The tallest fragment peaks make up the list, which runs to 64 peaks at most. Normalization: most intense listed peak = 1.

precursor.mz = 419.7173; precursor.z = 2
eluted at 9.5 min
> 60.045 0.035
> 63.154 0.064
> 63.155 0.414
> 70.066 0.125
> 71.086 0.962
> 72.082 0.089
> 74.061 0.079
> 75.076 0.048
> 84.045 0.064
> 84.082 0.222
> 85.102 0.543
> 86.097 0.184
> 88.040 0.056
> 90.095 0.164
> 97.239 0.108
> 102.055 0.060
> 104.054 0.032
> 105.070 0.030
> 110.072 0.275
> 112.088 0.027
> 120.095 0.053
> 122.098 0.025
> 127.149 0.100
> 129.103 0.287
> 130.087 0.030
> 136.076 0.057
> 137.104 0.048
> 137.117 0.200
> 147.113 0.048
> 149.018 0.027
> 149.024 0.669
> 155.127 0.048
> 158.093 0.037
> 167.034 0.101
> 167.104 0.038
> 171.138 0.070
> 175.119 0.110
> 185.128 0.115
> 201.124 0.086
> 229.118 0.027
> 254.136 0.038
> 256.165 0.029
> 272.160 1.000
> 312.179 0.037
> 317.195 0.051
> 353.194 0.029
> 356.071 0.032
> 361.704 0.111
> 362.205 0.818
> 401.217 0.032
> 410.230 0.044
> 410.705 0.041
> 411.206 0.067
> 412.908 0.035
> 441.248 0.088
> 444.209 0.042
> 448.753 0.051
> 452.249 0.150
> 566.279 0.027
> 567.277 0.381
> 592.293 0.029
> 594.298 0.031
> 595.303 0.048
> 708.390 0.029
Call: DLR[+10.0083]GDSR[+10.0083]
Estimated confidence: high, 99%
Formula: C19[13C]12H55N5[15N]8O13; Calculated monoisotopic mass: 837.4208 Da; Precursor mass error: -0.9 ppm; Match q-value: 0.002; Protein match: LD02979p (RanBP3, Q9VCI7); Position in protein: 281-287; Species: Drosophila melanogaster; Residues the ladder does not order: none
Peak identities: imm S (60.045), imm L/I (86.097), a1 (88.040), y1 (185.128), a2 (201.124), b2 (229.118), y2 (272.160), y6^2+ (362.205), parent-NH3^2+ (411.206), y4 (444.209), b4 (452.249), b5 (567.277)

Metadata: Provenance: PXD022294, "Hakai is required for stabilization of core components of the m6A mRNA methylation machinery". The material is from Drosophila melanogaster. The sample: strain: S2R+; material: cells; silac mix: Hakai knockdown (heavy) vs lacZ control knockdown (light), forward. The peptides come from proteins digested with trypsin. For these measurements the instrument was Q Exactive Plus and fragmentation was done by HCD.